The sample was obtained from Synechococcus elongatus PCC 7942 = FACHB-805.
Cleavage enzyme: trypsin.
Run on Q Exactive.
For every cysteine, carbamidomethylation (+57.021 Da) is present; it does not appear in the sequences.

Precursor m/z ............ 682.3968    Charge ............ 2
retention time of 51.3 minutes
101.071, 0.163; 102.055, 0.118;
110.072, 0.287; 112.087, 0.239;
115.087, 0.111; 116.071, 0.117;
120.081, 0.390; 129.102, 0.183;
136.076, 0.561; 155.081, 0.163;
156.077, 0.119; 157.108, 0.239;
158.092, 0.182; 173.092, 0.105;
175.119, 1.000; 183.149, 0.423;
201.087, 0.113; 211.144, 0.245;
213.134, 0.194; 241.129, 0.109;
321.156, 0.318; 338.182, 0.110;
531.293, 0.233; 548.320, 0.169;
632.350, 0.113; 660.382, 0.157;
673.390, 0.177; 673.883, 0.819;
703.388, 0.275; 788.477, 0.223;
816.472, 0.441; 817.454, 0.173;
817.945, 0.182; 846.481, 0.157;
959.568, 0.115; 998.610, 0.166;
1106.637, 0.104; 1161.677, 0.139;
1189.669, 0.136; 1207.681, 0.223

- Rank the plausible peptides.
  RTFINALPIYR
Probability: 0.99

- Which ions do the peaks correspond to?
  m/z 175.12: y1
m/z 338.18: y2
m/z 548.32: y4
m/z 846.48: y7
m/z 959.57: y8
m/z 1106.64: y9
m/z 1207.68: y10
m/z 632.35: b5
m/z 703.39: b6
m/z 816.47: b7
m/z 1189.67: b10
m/z 157.11: y1-H2O
m/z 158.09: y1-NH3
m/z 321.16: y2-NH3
m/z 531.29: y4-NH3
m/z 241.13: b2-NH3
m/z 788.48: a7
m/z 1161.68: a10
m/z 673.39: precursor-H2O++
m/z 673.88: precursor-NH3++
m/z 183.15: int LP-CO
m/z 211.14: int LP
m/z 112.09: Imm-R-NH3
m/z 120.08: Imm-F
m/z 136.08: Imm-Y